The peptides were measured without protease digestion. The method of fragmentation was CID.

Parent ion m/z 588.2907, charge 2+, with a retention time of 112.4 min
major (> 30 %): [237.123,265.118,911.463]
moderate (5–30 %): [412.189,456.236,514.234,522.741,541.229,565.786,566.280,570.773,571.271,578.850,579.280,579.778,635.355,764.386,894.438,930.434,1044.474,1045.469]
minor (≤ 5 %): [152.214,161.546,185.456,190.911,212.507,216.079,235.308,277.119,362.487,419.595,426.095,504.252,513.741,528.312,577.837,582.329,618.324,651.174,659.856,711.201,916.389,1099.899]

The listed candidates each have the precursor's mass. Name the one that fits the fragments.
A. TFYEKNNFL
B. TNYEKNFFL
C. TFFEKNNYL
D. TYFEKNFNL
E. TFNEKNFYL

D
The matched b and y ions number 6 for A, 2 for B, 2 for C, 10 for D and 2 for E.

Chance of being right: 99%
Marked peaks: a2 (237.123), b2 (265.118), internal-FE (277.119), b3 (412.189), y7²⁺ (456.236), b8-H2O²⁺ (513.741), b8-NH3²⁺ (514.234), b8²⁺ (522.741), b4 (541.229), parent-H2O²⁺ (579.280), parent-NH3²⁺ (579.778), y5-NH3 (618.324), y5 (635.355), y6 (764.386), y7-NH3 (894.438), y7 (911.463), b7 (930.434), b8 (1044.474)